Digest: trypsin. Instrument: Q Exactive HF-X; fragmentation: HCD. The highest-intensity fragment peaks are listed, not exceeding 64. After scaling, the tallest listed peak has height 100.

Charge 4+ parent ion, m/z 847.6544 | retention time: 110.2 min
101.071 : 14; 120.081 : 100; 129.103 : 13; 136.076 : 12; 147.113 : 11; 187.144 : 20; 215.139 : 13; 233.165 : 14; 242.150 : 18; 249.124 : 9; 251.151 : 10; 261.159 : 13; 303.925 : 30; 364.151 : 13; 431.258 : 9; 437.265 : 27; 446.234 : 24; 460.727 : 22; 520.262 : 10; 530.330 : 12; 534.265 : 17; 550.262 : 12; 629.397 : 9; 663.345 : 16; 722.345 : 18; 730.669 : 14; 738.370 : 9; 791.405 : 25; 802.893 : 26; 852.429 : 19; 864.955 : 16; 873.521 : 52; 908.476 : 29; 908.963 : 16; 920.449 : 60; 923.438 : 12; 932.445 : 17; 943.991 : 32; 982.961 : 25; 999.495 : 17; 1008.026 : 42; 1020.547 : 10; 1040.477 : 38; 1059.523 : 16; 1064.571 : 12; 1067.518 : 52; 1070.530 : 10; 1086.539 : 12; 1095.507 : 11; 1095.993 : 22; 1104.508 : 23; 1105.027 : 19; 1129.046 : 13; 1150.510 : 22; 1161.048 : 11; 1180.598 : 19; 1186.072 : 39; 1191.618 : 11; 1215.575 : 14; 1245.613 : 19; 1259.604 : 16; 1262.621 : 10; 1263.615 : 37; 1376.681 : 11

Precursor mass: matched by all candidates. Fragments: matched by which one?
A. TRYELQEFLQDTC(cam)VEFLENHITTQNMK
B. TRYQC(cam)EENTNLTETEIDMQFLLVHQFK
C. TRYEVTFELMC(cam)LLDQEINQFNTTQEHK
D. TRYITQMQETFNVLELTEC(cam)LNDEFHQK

Final answer: A, TRYELQEFLQDTC(cam)VEFLENHITTQNMK. Totals of matched b and y ions: 21 for A, 1 for B, 2 for C and 1 for D.

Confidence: very strong, 99%
Peaks accounted for: immonium Q (101.071) | immonium F (120.081) | y1-H2O+ (129.103) | immonium Y (136.076) | y1+ (147.113) | IT-CO internal (187.144) | IT internal (215.139) | FL-CO internal (233.165) | LQ internal (242.150) | HI internal (251.151) | FL internal (261.159) | b7++ (460.727) | y4+ (520.262) | b8++ (534.265) | b4+ (550.262) | b5+ (663.345) | y6+ (722.345) | y12++ (738.370) | b6+ (791.405) | y13++ (802.893) | y14++ (852.429) | b7+ (920.449) | y15-H2O++ (923.438) | y15++ (932.445) | y16++ (982.961) | y17++ (1040.477) | b8+ (1067.518) | y9+ (1086.539) | y18-H2O++ (1095.507) | y18-NH3++ (1095.993) | y18++ (1104.508) | y19++ (1161.048) | b9+ (1180.598) | y10+ (1215.575)